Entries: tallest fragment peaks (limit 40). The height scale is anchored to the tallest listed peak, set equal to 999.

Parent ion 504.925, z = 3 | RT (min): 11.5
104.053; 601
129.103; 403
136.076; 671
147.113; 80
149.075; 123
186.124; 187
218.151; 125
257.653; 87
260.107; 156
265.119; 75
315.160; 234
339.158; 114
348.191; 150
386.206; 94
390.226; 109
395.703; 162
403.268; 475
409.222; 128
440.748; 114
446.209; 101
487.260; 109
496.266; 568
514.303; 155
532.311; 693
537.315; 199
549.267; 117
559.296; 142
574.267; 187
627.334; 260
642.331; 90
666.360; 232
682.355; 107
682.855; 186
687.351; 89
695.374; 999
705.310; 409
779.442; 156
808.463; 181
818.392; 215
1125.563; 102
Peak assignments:
147.11 y1 +K
218.15 y2 +A
403.27 y4 +GK
532.31 y5 +E
695.37 y6 +Y
348.19 y6²⁺
808.46 y7 +L
1125.56 y10 +GEM
627.33 y11²⁺ +K
260.11 b2 +MQ
574.27 b5 +KGE
705.31 b6 +M
818.39 b7 +L
129.10 y1-H2O
514.30 y5-H2O
257.65 y5-H2O²⁺
682.36 y12-H2O²⁺
682.86 y12-NH3²⁺
186.12 int. KG
386.21 int. EGKA
446.21 int. KGEM
104.05 imm. M
136.08 imm. Y
Candidate: MQKGEMLYEGKAK - almost certain
Modifications: none
Chemical formula: C65H109N17O20S2
Calculated monoisotopic mass: 1511.7476 Da
Neutral mass: 1511.753 Da
Residues the ladder does not order: M1-Q2, G4-E5, G10-K11

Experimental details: Sample species: Desulfofundulus sp. TPOSR. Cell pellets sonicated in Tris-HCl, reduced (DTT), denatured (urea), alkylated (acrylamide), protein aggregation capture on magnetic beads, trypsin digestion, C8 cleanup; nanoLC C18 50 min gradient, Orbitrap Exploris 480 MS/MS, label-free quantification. Sample conditions: strain: TPOSR (DSM 110707); genome: GCF_011393055.1; material: cells; treatment: lactate (20 mM) as electron donor; time: mid-exponential phase. The peptides result from digestion with trypsin. The mass spectrometer used was Orbitrap Exploris 480, with HCD as the fragmentation method.